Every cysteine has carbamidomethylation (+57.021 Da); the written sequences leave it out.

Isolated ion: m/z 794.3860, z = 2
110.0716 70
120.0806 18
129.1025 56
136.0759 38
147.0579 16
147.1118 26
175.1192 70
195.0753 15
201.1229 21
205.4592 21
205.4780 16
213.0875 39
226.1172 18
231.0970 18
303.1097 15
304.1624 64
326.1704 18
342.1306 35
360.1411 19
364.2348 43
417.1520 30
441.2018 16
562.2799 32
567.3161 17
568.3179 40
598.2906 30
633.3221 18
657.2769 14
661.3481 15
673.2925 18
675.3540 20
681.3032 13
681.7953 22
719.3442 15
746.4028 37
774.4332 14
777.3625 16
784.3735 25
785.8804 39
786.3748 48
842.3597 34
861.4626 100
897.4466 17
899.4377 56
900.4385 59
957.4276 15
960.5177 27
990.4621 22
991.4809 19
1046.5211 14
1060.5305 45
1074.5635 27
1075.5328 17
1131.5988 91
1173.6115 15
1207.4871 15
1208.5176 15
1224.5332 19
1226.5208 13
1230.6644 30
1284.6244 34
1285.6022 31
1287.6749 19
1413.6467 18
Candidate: LIHPDEDISLEER, carrying a sodium ion in place of a proton (+21.982 Da) at an undetermined site, 0.90
Neutral mass: 1586.757 Da
Ions assigned:
- imm(H), 110.07
- y1+, 175.12
- y2+, 304.16
- b3+, 364.23
- b5+, 598.29
- y5+, 633.32
- y11++, 681.30
- y6+, 746.40
- precursor-NH3++, 785.88
- b7+, 842.36
- y8+, 990.46
- y10-NH3+, 1207.49
- y10+, 1224.53
- b11+, 1284.62
- b12+, 1413.65

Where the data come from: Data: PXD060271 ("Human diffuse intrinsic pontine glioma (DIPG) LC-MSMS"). Sample source (organism): Homo sapiens. Experimental condition: material: cells; extract: anti-Flag immunoprecipitation. For digestion, trypsin was used. Instrument and fragmentation method: Q Exactive HF, HCD.